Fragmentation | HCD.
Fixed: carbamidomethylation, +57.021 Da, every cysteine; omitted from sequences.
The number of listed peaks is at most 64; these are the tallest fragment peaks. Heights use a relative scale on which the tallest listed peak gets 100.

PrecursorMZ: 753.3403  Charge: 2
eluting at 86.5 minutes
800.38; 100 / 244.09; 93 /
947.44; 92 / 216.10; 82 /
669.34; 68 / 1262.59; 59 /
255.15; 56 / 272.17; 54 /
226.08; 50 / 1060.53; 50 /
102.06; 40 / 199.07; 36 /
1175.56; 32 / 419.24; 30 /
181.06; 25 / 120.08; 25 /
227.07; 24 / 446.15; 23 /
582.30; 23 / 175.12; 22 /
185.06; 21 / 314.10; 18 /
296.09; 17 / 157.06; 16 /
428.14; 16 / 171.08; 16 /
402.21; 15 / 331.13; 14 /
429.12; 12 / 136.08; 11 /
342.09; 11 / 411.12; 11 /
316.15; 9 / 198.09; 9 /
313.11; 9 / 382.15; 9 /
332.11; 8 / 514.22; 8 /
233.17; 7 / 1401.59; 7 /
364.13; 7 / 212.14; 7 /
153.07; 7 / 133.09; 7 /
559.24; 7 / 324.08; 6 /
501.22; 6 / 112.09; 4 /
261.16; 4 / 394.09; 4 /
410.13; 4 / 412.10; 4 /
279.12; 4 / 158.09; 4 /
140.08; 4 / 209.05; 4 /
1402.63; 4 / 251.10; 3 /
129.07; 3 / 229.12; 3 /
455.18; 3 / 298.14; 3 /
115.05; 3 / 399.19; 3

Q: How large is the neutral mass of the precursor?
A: Applying (m/z − 1.00728) × 2 yields 1504.666 Da.

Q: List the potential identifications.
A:
1. NESDLFMSYFPR, 99%

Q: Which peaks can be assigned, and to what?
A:
800.38,y6
244.09,b2
947.44,y7
216.10,a2
669.34,y5
1262.59,y10
255.15,y2-NH3
272.17,y2
226.08,b2-H2O
1060.53,y8
102.06,Imm-E
1175.56,y9
419.24,y3
120.08,Imm-F
227.07,b2-NH3
446.15,b4
582.30,y4
175.12,y1
314.10,b3-NH3
428.14,b4-H2O
402.21,y3-NH3
331.13,b3
429.12,b4-NH3
136.08,Imm-Y
316.15,int SDL
313.11,b3-H2O
332.11,int ESD
233.17,int LF-CO
559.24,b5
112.09,Imm-R-NH3
261.16,int LF
279.12,int FM
158.09,y1-NH3
251.10,int SY
229.12,int DL
298.14,int SDL-H2O

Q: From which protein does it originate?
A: Macrophage-capping protein (CAPG, P40121), residues 101 to 112.

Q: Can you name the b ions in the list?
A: b2, b3, b4 and b5.

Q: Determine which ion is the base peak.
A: m/z 800.38 is identified as y6, representing the last 6 residues (MSYFPR), charge 1+.

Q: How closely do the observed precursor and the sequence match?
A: Taking 753.3401 as the calculated m/z, the error equals +0.3 ppm.